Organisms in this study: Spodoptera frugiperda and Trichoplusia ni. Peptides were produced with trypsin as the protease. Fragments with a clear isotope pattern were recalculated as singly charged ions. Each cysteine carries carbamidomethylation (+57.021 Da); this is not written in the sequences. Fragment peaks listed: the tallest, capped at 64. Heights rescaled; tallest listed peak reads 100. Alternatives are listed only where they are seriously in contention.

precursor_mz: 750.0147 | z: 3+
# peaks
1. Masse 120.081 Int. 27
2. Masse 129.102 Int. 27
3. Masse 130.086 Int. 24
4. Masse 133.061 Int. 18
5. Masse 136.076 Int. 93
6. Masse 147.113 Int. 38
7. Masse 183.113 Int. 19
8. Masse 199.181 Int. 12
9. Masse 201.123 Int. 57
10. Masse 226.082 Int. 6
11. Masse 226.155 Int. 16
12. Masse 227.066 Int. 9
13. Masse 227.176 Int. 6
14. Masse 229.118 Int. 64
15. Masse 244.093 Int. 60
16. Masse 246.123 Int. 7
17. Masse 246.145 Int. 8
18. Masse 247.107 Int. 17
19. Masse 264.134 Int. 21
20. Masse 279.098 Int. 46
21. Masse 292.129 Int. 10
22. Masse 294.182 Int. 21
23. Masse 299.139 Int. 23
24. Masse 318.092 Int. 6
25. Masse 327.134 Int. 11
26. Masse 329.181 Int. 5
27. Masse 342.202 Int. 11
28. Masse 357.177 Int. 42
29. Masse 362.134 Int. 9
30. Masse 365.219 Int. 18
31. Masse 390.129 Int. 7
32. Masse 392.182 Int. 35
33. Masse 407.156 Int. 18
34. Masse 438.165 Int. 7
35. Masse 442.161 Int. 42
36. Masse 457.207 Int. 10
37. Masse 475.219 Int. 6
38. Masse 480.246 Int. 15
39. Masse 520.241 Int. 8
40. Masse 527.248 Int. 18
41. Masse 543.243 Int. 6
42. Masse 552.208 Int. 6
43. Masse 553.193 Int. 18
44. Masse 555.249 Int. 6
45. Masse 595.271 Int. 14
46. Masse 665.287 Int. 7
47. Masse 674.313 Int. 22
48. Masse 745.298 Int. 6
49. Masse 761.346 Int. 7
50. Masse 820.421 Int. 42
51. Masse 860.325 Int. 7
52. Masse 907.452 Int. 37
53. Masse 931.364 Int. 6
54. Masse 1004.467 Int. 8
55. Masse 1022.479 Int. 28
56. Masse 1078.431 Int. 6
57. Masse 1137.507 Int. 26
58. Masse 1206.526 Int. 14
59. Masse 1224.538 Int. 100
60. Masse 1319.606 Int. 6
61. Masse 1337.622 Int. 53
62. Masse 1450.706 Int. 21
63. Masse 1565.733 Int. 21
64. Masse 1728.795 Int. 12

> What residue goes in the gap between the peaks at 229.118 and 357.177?
Spacing 128.059 -> glutamine (Q), residue mass 128.059.

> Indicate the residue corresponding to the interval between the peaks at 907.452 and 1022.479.
Here the gap is 115.027, a match for aspartate (D) with its residue mass of 115.027.

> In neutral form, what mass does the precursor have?
2247.022 Da [(m/z − 1.00728) × 3].

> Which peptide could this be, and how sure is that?
- IDQYYDLLSDDSPKDDAFK - 99%

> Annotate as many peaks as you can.
120.08 -> imm. F; 129.10 -> y1-H2O; 130.09 -> y1-NH3; 136.08 -> imm. Y; 147.11 -> y1; 183.11 -> y3++; 199.18 -> int. LL-CO; 201.12 -> a2; 226.16 -> int. PK; 227.18 -> int. LL; 229.12 -> b2; 244.09 -> int. DQ; 264.13 -> int. QY-CO; 279.10 -> int. YD; 292.13 -> int. QY; 294.18 -> y2; 299.14 -> int. YY-CO; 318.09 -> int. SDD; 327.13 -> int. YY; 329.18 -> a3; 342.20 -> int. DLL; 357.18 -> b3; 365.22 -> y3; 392.18 -> int. YDL; 407.16 -> int. DQY; 442.16 -> int. YYD; 480.25 -> y4; 520.24 -> b4; 527.25 -> int. PKDDA; 555.25 -> int. YYDL; 595.27 -> y5; 665.29 -> b5-H2O; 674.31 -> int. PKDDAF; 820.42 -> y7; 907.45 -> y8; 1004.47 -> y9-H2O; 1022.48 -> y9; 1137.51 -> y10; 1206.53 -> y11-H2O; 1224.54 -> y11; 1319.61 -> y12-H2O; 1337.62 -> y12; 1450.71 -> y13; 1565.73 -> y14; 1728.80 -> y15

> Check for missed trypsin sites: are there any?
1, namely after K14.

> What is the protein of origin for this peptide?
Alpha-2-macroglobulin receptor-associated protein isoform X1 (LOC118269690, A0A9R0D5F7, Spodoptera frugiperda), residues 179 to 197; number of other genes with the same peptide: 1.